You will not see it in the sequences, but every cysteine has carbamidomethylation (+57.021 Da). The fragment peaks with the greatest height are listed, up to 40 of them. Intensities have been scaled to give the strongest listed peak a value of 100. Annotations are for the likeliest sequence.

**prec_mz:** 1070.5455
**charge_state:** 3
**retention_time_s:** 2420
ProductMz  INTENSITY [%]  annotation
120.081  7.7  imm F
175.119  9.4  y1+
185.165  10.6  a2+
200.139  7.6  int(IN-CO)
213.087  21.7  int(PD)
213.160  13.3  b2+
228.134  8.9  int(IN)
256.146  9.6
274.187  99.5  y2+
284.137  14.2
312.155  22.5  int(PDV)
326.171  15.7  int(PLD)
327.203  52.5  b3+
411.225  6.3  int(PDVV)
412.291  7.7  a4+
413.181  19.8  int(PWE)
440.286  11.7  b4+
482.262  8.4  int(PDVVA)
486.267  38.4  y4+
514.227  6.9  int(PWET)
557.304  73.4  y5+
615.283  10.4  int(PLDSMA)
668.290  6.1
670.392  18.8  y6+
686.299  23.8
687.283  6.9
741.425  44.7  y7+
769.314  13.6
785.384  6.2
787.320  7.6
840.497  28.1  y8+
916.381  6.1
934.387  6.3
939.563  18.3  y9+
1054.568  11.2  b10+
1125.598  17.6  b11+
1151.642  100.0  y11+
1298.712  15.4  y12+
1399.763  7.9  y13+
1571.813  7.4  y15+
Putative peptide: VINLPLDSMAAPWETGDTFPDVVAIAPDVR
Confidence: 0.99
Modifications: none; Calculated monoisotopic mass: 3208.6115 Da; Precursor error: +1.0 ppm; Explained intensity: 88%; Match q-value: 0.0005; Species: Homo sapiens; Measured neutral mass: 3208.615 Da

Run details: Biological source: Homo sapiens. Recorded for this sample: material: cord blood serum; clinical group: HLA-conferred type 1 diabetes risk; time: birth. The peptides result from digestion with trypsin. Fragmentation: HCD; instrument: Q Exactive HF.